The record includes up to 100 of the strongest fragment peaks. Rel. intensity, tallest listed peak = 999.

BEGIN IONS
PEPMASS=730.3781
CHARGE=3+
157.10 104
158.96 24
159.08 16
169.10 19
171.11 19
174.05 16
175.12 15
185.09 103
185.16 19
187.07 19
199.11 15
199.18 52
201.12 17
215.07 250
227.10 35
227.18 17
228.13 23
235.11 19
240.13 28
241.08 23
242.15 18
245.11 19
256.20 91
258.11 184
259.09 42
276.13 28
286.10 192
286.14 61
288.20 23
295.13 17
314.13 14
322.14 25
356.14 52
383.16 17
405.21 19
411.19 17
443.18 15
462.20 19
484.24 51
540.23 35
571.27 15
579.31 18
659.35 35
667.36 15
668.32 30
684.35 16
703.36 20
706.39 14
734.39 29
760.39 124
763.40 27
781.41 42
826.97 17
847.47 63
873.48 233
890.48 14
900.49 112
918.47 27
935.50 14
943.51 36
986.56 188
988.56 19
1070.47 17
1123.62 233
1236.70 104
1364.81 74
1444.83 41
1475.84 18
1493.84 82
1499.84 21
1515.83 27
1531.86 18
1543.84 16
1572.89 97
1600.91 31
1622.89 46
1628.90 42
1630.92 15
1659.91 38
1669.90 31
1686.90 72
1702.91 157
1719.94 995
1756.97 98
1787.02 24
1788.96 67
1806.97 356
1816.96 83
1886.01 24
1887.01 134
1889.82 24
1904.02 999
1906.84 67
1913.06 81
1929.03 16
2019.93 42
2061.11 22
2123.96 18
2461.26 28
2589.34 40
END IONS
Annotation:
* 659.35 = y5
* 760.39 = y6 +T
* 873.48 = y7 +I
* 986.56 = y8 +L
* 1123.62 = y9 +H
* 1236.70 = y10 +L
* 1364.81 = y11 +K
* 1493.84 = y12 +E
* 1622.89 = y13 +E
* 1719.94 = y14 +P
* 1806.97 = y15 +S
* 1904.02 = y16 +P
* 215.07 = b2 +[+42.0106]-GD
* 286.10 = b3 +A
* 383.16 = b4 +P
* 259.09 = y2-NH3
* 1475.84 = y12-H2O
* 1702.91 = y14-NH3
* 1788.96 = y15-H2O
* 1886.01 = y16-H2O
* 1887.01 = y16-NH3
* 943.51 = y16-H2O(2+)
* 187.07 = a2
* 258.11 = a3
* 157.10 = PS-CO internal
* 169.10 = AP internal
* 185.09 = PS internal
* 199.11 = PE-CO internal
* 199.18 = LI-CO internal
* 227.10 = PE internal
* 227.18 = LI internal
* 228.13 = NL internal
* 242.15 = LQ internal
* 314.13 = SPE internal
* 356.14 = PEE internal
* 411.19 = PSPE internal
* 443.18 = SPEE internal
* 484.24 = PEEK internal
* 540.23 = PSPEE internal
* 668.32 = PSPEEK internal
Proposed peptide: [+42.0106]-GDAPSPEEKLHLITRNLQE
Confidence in the match: 99%
Modified residues: acetylation on the N-terminus | Error: +0.0 ppm | Share of listed intensity explained: 73% | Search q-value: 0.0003 | Protein: Tyrosine--tRNA ligase, cytoplasmic (YARS1, P54577) | Residues whose order the peaks leave open: G1-D2, R15-E19

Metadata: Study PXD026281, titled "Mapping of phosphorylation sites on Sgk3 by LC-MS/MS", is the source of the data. The material is from Homo sapiens. Experimental condition: strain: HEK 293T cells (expression host); material: purified recombinant Sgk3 protein; extract: GluC digest. The enzyme used for digestion was Glu-C. MS used: Q Exactive. Multiply charged fragments may be listed at their singly charged m/z, since the data were charge-deconvoluted.